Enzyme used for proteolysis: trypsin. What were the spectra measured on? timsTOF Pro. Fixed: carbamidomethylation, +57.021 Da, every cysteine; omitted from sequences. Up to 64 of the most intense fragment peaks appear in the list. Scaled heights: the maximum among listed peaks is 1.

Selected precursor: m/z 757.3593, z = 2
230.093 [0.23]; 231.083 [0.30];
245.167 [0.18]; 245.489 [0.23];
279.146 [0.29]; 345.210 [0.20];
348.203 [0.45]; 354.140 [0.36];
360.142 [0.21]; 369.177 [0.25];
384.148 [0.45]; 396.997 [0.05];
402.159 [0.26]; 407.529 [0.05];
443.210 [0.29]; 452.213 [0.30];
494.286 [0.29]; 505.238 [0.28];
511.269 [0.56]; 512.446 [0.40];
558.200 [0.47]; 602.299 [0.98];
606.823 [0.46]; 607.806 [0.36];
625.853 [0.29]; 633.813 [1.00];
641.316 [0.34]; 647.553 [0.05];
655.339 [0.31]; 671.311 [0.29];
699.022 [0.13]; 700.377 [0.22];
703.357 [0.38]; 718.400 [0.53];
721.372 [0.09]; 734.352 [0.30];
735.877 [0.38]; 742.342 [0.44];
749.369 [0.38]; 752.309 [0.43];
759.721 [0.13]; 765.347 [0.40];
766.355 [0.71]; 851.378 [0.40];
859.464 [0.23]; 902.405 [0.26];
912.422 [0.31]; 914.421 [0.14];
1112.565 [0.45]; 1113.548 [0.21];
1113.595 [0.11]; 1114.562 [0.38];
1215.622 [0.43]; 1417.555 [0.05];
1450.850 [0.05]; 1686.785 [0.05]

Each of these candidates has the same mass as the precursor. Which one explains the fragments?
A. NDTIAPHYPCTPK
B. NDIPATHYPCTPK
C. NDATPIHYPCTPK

Option C: NDATPIHYPCTPK. Matches among the b and y ions: 7 for A, 7 for B and 9 for C.

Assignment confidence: very strong, 99%
Matched peaks: 633.813 (y11-H2O++); 602.299 (y5); 384.148 (b4-H2O); 348.203 (internal-PIH); 1112.565 (y9); 765.347 (y6); 749.369 (b7); 912.422 (b8); 505.238 (y4); 902.405 (y7); 402.159 (b4); 345.210 (y3)